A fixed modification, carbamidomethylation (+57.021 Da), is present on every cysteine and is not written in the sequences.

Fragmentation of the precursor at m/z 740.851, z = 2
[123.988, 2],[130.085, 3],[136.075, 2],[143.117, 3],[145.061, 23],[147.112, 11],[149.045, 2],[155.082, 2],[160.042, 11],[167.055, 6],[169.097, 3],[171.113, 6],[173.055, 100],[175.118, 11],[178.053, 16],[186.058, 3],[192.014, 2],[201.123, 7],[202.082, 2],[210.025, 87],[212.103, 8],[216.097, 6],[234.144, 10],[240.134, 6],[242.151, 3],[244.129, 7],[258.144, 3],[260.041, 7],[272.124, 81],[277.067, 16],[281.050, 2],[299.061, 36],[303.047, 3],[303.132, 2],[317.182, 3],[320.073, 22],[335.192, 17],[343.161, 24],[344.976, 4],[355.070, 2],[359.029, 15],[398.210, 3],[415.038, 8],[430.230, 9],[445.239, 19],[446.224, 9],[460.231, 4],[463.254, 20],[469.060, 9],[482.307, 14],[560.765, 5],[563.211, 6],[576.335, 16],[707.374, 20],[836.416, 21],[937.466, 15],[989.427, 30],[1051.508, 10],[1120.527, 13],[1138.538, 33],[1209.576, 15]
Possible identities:
1. [Carbamyl]-EVASNTEMIQTSK (prob. 90%)
Elemental formula: C59H101N17O25S | Share of listed intensity explained: 60% | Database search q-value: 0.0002 | Protein: Keratin, type I cytoskeletal 15 (KRT15, P19012) | Protein positions: 307-319 | Taxon: Homo sapiens | Neutral mass: 1479.687 Da
Peak identities:
| m/z | ion |
|---|---|
| 147.112 | y1 |
| 234.144 | y2 |
| 335.192 | y3 |
| 463.254 | y4 |
| 576.335 | y5 |
| 707.374 | y6 |
| 836.416 | y7 |
| 937.466 | y8 |
| 1051.508 | y9 |
| 1138.538 | y10 |
| 1209.576 | y11 |
| 173.055 | b1 |
| 272.124 | b2 |
| 343.161 | b3 |
| 130.085 | y1-NH3 |
| 317.182 | y3-H2O |
| 445.239 | y4-H2O |
| 446.224 | y4-NH3 |
| 460.231 | y8-H2O++ |
| 1120.527 | y10-H2O |
| 560.765 | y10-H2O++ |
| 145.061 | a1 |
| 244.129 | a2 |
| 143.117 | VA-CO internal |
| 171.113 | VA internal |
| 202.082 | SN internal |
| 216.097 | NT internal |
| 240.134 | VAS-H2O internal |
| 242.151 | IQ internal |
| 258.144 | VAS internal |
| 430.230 | IQTS internal |

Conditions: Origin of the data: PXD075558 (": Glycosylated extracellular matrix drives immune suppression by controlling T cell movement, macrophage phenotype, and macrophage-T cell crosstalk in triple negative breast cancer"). The sample originates from Homo sapiens. The protease here was trypsin. Tandem mass spectra were obtained on Q Exactive.